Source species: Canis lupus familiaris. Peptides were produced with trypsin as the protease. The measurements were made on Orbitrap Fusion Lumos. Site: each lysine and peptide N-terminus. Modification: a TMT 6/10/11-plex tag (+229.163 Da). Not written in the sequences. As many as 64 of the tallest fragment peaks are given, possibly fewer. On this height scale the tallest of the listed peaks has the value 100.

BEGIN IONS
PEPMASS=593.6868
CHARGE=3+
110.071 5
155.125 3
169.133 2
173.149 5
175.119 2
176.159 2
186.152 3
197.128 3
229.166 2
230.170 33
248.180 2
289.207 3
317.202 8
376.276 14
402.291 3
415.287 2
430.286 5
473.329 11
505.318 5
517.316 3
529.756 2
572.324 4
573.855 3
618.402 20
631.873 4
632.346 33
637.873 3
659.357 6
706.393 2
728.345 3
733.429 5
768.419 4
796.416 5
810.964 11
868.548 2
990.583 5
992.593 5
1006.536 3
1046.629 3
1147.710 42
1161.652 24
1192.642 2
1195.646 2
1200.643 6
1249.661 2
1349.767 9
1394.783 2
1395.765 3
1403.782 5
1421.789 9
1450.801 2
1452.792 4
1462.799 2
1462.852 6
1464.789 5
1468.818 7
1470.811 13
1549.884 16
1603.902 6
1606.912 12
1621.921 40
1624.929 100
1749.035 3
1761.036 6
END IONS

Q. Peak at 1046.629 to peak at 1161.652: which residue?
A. Measured gap 115.023 versus residue mass 115.027: a match to aspartate (D).

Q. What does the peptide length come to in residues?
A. A total of 10 residues.

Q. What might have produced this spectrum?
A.
1. SISDGKDLEK (prob. 99%)

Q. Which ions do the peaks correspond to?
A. cleaved tag = 230.17, a1 = 289.21, b1 = 317.20, y1 = 376.28, a2 = 402.29, b2 = 430.29, y2 = 505.32, b3 = 517.32, b7-H2O++ = 572.32, y3 = 618.40, y7++ = 631.87, b4 = 632.35, b8++ = 637.87, y4 = 733.43, b6 = 1046.63, y6 = 1147.71, b7 = 1161.65, y8 = 1349.77, b9 = 1403.78, y9 = 1462.85

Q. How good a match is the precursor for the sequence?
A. Since the calculated m/z is 593.6871, the error works out to -0.5 ppm.